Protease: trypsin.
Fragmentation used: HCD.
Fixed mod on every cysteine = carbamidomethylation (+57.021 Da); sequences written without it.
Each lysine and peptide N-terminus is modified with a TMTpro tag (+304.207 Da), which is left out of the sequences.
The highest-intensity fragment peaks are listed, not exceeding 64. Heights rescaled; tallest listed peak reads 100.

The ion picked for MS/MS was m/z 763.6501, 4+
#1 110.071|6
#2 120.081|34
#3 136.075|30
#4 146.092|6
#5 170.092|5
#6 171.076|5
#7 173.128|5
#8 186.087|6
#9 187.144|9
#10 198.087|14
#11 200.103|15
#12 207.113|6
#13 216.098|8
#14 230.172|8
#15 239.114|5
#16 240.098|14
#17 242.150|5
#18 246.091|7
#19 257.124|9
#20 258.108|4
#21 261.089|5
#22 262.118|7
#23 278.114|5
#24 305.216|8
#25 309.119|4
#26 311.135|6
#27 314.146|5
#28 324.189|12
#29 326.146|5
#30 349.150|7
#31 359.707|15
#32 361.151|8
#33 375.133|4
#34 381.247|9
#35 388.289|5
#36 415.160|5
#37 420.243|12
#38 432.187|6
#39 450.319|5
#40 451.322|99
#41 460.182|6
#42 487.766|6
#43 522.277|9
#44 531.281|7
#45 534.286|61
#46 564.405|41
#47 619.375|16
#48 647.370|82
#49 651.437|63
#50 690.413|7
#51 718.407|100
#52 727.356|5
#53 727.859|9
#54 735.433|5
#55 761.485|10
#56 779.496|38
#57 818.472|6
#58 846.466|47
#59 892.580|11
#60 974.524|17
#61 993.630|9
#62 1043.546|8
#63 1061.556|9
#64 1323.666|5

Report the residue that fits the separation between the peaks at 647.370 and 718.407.
With a residue mass of 71.037, alanine (A) matches the gap of 71.037.

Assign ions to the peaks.
451.322,y1
564.405,y2
651.437,y3
779.496,y4
892.580,y5
993.630,y6
420.243,b1
534.286,b2
647.370,b3
718.407,b4
846.466,b5
974.524,b6
1061.556,b7
761.485,y4-H2O
381.247,y4-H2O++
1043.546,b7-H2O
619.375,a3
690.413,a4
818.472,a5
186.087,internal-AN
198.087,internal-QS-H2O
200.103,internal-AQ
216.098,internal-QS
240.098,internal-EQ-H2O
242.150,internal-IQ
246.091,internal-NM
257.124,internal-QQ
258.108,internal-EQ
261.089,internal-ME
262.118,internal-FN
278.114,internal-NY
314.146,internal-QAN
349.150,internal-SFN
375.133,internal-NME
120.081,immonium F
136.075,immonium Y
305.216,cleaved tag

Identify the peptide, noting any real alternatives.
DNLAQQSFNMEQANYTIQSLK - 99%

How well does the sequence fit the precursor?
m/z (calc) = 763.6480; error = +2.8 ppm.

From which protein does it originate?
Charged multivesicular body protein 5 (CHMP5, Q9NZZ3), residues 80 to 100.

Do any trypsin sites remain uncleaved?
There are none.